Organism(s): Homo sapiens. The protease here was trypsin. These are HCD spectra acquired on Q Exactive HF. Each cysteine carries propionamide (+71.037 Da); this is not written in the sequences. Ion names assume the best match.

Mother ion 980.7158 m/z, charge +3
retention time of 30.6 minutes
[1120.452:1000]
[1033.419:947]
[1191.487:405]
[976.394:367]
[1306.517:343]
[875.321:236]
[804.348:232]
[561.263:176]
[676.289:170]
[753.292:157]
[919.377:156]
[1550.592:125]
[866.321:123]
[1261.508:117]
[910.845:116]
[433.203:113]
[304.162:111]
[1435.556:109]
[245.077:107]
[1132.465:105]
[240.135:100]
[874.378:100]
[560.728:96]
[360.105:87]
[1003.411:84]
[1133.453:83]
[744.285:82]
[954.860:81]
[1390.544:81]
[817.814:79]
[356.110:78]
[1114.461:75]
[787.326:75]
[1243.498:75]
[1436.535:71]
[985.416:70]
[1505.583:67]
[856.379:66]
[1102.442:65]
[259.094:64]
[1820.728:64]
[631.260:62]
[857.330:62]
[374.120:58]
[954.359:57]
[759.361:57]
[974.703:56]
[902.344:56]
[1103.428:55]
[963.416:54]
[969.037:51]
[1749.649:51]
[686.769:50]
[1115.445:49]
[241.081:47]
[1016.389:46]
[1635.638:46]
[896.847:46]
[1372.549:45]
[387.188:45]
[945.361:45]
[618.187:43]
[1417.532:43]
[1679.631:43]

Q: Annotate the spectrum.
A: y2+ at 304.162, y3+ at 433.203, y4+ at 561.263, y5+ at 676.289, y6+ at 804.348, y7+ at 919.377, y8+ at 976.394, y9+ at 1033.419, y10+ at 1120.452, y10++ at 560.728, y11+ at 1191.487, y12+ at 1306.517, y13+ at 1435.556, y14+ at 1550.592, y15+ at 1679.631, b3+ at 387.188, b7+ at 874.378, b9+ at 1132.465, b10+ at 1261.508, b10++ at 631.260, b11+ at 1390.544, b12+ at 1505.583, b12++ at 753.292, b13++ at 817.814, b14+ at 1749.649, b14++ at 875.321, b15++ at 910.845, b16++ at 954.359, y6-NH3+ at 787.326, y7-NH3+ at 902.344, y9-NH3+ at 1016.389, y10-H2O+ at 1102.442, y10-NH3+ at 1103.428, b2-H2O+ at 240.135, b8-H2O+ at 985.416, b9-H2O+ at 1114.461, b9-NH3+ at 1115.445, b10-H2O+ at 1243.498, b11-H2O+ at 1372.549, b11-H2O++ at 686.769, b12-H2O++ at 744.285, b14-H2O++ at 866.321, b16-H2O++ at 945.361, precursor-H2O+++ at 974.703, internal-EE-H2O at 241.081, internal-ED at 245.077, internal-EE at 259.094, internal-DEE-H2O at 356.110, internal-EDD at 360.105, internal-DEE at 374.120, b16++ 13C at 954.860

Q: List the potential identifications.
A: EKEKEDDEEEEDEDASGGDQDQEER (firm)

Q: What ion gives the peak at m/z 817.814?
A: That's b13++ at m/z 817.814, in other words the first 13 residues (EKEKEDDEEEEDE), charge 2+.

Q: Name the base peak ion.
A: m/z 1120.452 corresponds to y10+, i.e. the last 10 residues (SGGDQDQEER), charge 1+.

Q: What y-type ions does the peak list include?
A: y2, y3, y4, y5, y6, y7, y8, y9, y10, y11, y12, y13, y14 and y15.